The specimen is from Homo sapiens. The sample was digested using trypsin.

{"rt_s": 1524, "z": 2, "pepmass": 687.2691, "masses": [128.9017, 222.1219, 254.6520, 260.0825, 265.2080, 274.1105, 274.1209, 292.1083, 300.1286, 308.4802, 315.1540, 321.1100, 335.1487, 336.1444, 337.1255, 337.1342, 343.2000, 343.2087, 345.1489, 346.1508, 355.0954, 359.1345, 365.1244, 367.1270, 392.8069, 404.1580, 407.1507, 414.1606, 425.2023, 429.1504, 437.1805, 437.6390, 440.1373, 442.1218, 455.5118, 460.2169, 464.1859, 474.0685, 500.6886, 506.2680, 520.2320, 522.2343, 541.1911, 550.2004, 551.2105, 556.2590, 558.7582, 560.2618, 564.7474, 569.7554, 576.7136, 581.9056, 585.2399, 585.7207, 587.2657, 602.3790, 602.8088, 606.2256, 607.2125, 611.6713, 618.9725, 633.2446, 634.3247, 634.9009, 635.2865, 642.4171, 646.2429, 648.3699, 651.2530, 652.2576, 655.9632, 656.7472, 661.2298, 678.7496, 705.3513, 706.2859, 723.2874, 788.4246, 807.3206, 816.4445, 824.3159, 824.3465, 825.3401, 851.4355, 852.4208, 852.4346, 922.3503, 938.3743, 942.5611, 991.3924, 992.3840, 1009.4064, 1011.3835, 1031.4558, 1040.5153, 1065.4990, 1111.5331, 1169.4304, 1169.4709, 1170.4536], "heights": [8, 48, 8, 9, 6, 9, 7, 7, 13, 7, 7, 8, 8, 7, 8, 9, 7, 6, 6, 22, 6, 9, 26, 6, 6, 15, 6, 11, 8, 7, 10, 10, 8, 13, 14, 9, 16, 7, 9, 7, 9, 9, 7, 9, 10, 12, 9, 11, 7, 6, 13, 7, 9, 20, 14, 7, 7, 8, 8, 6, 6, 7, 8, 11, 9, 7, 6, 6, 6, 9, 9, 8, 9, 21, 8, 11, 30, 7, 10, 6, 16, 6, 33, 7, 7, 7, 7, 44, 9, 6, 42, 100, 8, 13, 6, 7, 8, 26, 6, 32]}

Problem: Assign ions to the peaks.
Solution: y_2+ +C(cam)R (335.1487), y_3+ +E (464.1859), y_5+ +C(cam)V (723.2874), y_6+ +T (824.3465), y_7+ +N (938.3743), y_8+ +A (1009.4064), y_9+ +C(cam) (1169.4304), y_9++ (585.2399), b_2+ +(cam)-FC(cam) (365.1244), b_4+ +AN (550.2004), b_5+ +T (651.2530), y_6-NH3+ (807.3206), y_6-NH3++ (404.1580), y_8-H2O+ (991.3924), y_8-NH3+ (992.3840), y_9-NH3++ (576.7136), b_5-H2O+ (633.2446), a_2+ (337.1342), prec-NH3++ (678.7496)

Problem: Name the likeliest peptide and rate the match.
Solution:
1. (cam)-FC(cam)ANTC(cam)VEC(cam)R (85%)

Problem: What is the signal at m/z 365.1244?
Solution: m/z 365.1244 = b_2+; the first 2 residues (FC), charge 1+.

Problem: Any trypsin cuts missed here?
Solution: No site was missed.

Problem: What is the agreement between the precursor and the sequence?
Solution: Calculated m/z: 687.2734; error: -6.2 ppm.

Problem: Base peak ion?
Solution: m/z 1009.4064, ion y_8+, the last 8 residues (ANTCVECR), charge 1+.